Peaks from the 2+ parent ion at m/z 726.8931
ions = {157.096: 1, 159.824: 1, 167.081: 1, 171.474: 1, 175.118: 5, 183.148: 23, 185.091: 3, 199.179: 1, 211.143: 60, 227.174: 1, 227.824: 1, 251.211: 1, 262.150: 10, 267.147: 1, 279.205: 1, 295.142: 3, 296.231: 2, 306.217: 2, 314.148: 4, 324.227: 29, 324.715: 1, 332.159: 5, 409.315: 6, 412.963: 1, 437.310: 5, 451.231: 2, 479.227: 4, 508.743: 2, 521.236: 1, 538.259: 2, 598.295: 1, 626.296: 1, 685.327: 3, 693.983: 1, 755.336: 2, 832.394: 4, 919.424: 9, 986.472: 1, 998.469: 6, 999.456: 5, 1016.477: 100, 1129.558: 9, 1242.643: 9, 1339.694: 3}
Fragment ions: y1 +R (175.118) | y2 +S (262.150) | y4 +FE (538.259) | y5 +F (685.327) | y6 +F (832.394) | y7 +S (919.424) | y8 +P (1016.477) | y8++ (508.743) | y9 +I (1129.558) | y10 +L (1242.643) | y11 +P (1339.694) | b2 +IP (211.143) | b3 +L (324.227) | b4 +I (437.310) | y4-NH3 (521.236) | y8-H2O (998.469) | y8-NH3 (999.456) | b3-H2O (306.217) | a2 (183.148) | a3 (296.231) | a4 (409.315) | int. PS-CO (157.096) | int. PS-H2O (167.081) | int. PS (185.091) | int. LI-CO (199.179) | int. LI (227.174) | int. FF-CO (267.147) | int. FF (295.142) | int. PSF-H2O (314.148) | int. PSF (332.159) | int. PSFF (479.227) | int. PSFFF (626.296) | int. PSFFFE (755.336)
Candidate peptides: {"IPLIPSFFFESR": 0.99}
Modified residues: none; Calculated mass: 1451.7813 Da; Mass error: -6.6 ppm; Matched intensity: 96%; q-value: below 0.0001; From protein: KAP P-loop domain protein (Fjoh_2126, A5FI21); Protein positions: 485-496; Species: Flavobacterium johnsoniae; Neutral mass: 1451.772 Da

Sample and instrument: Source organism: Flavobacterium johnsoniae UW101. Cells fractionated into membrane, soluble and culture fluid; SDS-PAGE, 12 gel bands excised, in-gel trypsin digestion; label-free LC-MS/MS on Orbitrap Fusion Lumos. Conditions of this sample: strain: UW101; material: soluble fraction; extract: SDS-PAGE gel bands, trypsin digest. Cleaved with trypsin. What were the spectra measured on? Orbitrap Fusion Lumos.